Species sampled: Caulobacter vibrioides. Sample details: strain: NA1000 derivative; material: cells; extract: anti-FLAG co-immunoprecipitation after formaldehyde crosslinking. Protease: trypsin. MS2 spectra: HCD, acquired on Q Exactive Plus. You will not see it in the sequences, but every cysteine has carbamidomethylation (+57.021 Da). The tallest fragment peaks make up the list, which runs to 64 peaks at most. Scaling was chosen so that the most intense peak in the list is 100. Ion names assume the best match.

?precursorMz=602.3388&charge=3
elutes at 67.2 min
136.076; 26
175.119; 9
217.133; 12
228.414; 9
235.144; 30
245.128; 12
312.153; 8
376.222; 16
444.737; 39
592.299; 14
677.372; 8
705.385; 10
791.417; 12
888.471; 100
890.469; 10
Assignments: y1+ +R 175.119 | y5+ 677.372 | y6+ +N 791.417 | y7+ +P 888.471 | y7++ 444.737 | b5+ 592.299 | b6+ +I 705.385 | b2-H2O+ 245.128 | a2+ 235.144 | imm Y 136.076
Call: YVDTLIVIPNQNLFR
Certainty: 90%
Elemental formula: C84H133N21O23
Theoretical neutral mass: 1803.9883 Da
Precursor mass error: +3.5 ppm
Share of listed intensity explained: 83%
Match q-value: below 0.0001
Protein: Cell division protein FtsZ (ftsZ, B8H080)
Position in protein: 160-174
Neutral mass: 1803.995 Da